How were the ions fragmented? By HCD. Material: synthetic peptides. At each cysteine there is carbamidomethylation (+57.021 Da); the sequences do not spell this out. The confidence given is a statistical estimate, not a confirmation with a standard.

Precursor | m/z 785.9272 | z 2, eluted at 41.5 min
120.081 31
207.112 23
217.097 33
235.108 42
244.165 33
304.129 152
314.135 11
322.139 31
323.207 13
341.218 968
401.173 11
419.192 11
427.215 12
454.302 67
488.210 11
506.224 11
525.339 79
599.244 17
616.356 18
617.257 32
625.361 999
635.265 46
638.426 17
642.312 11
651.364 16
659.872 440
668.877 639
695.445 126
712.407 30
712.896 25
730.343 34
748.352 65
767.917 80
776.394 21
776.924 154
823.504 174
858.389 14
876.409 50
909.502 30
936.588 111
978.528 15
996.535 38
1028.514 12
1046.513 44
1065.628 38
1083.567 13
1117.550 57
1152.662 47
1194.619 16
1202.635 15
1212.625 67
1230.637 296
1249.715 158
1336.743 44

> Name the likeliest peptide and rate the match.
#1 FSSPSEIQGIALPPK - 99%

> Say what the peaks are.
immonium F (120.081), a2 (207.112), b2-H2O (217.097), b2 (235.108), y2 (244.165), b3-H2O (304.129), internal-PSE (314.135), b3 (322.139), y3-H2O (323.207), y3 (341.218), b4 (419.192), y4 (454.302), b5-H2O (488.210), b5 (506.224), y5 (525.339), y12-H2O^2 (616.356), b6-H2O (617.257), y12^2 (625.361), b6 (635.265), y6 (638.426), y13-H2O^2 (659.872), y13^2 (668.877), y7 (695.445), b7-H2O (730.343), b7 (748.352), prec-H2O^2 (776.924), y8 (823.504), b8 (876.409), y9 (936.588), b10 (1046.513), y10 (1065.628), b11 (1117.550), y11 (1152.662), a12 (1202.635), b12-H2O (1212.625), b12 (1230.637), y12 (1249.715), y13 (1336.743)

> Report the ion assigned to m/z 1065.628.
m/z 1065.628 is assigned as y10, that is, the last 10 residues (EIQGIALPPK), charge 1+.

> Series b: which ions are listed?
b2, b3, b4, b5, b6, b7, b8, b10, b11 and b12.

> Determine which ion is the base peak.
m/z 625.361 is identified as y12^2, representing the last 12 residues (PSEIQGIALPPK), charge 2+.

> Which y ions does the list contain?
y2, y3, y4, y5, y6, y7, y8, y9, y10, y11, y12 and y13.